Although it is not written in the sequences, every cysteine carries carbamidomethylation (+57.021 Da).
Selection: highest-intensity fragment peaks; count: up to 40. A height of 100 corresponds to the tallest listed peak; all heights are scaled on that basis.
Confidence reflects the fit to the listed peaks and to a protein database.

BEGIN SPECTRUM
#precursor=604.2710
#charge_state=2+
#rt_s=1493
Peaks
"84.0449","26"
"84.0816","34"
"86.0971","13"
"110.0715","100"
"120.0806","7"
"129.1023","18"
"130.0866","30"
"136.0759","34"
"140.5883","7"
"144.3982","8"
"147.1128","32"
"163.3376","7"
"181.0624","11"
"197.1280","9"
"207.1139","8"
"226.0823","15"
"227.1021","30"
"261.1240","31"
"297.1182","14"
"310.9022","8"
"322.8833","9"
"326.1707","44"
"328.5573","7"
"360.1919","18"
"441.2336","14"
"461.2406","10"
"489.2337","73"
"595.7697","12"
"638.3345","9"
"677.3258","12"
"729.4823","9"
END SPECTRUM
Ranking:
- [-17.0265]-QNASFEHTYK	90%
Theoretical neutral mass: 1206.5306 Da; Precursor mass error: -2.6 ppm; Share of listed intensity explained: 51%; Bonds covered: 4 of 9; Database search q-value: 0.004; Protein's organism: Helicobacter pylori; Neutral mass: 1206.527 Da; Order not shown by the fragments: Q1-N2, S4-F5, E6-Y9
Labelled peaks: y1 147.1128 | y5 677.3258 | b2 226.0823 | b3 297.1182 | y1-H2O 129.1023 | y1-NH3 130.0866 | a1 84.0449 | parent-NH3++ 595.7697 | immonium K-NH3 84.0816 | immonium H 110.0715 | immonium F 120.0806 | immonium Y 136.0759

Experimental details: Experimental condition: organism: Helicobacter pylori. The protein sample was treated with trypsin for digestion.